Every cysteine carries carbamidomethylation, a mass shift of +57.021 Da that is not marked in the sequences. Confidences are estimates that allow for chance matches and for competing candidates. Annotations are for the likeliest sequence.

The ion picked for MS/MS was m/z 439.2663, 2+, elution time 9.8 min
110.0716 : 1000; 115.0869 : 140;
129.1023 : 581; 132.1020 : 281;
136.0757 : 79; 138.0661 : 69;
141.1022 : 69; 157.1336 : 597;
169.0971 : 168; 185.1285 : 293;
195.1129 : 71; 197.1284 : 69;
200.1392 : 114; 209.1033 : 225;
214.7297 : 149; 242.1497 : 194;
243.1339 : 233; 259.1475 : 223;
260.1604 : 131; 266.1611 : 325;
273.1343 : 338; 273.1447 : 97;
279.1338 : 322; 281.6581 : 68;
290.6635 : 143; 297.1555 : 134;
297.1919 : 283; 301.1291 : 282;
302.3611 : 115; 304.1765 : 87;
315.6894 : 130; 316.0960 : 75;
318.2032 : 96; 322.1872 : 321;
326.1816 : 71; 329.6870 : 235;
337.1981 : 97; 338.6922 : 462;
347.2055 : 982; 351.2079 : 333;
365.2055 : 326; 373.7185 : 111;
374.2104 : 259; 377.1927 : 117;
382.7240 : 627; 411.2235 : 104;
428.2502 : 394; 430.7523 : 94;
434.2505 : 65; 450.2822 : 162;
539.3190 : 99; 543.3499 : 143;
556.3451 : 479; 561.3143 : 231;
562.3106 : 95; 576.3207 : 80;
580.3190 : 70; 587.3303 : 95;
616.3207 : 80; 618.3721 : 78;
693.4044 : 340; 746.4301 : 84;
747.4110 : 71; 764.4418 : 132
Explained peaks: 132.1020 is y1 +L; 260.1604 is y2 +Q; 428.2502 is y4 +PA; 556.3451 is y5 +K; 693.4044 is y6 +H; 347.2055 is y6²⁺; 764.4418 is y7 +A; 382.7240 is y7²⁺; 185.1285 is b2 +LA; 322.1872 is b3 +H; 450.2822 is b4 +K; 618.3721 is b6 +PA; 746.4301 is b7 +Q; 373.7185 is b7²⁺; 242.1497 is y2-H2O; 243.1339 is y2-NH3; 411.2235 is y4-NH3; 539.3190 is y5-NH3; 338.6922 is y6-NH3²⁺; 747.4110 is y7-NH3; 374.2104 is y7-NH3²⁺; 304.1765 is b3-H2O; 365.2055 is b7-NH3²⁺; 157.1336 is a2; 430.7523 is parent-NH3²⁺; 141.1022 is internal PA-CO; 169.0971 is internal PA; 209.1033 is internal AH; 266.1611 is internal HK; 297.1555 is internal PAQ; 297.1919 is internal KPA; 337.1981 is internal AHK; 434.2505 is internal AHKP; 110.0716 is immonium H
Shortlist:
- LAHKPAQL (confidence 99%)
PTMs: none
Intensity explained: 66%
Bonds covered: 6 of 7
Organism: Legionella pneumophila

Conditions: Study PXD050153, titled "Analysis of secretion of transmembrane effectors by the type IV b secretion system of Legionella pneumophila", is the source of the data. The sample was taken from Legionella pneumophila. Protease: trypsin. These are HCD spectra acquired on Q Exactive.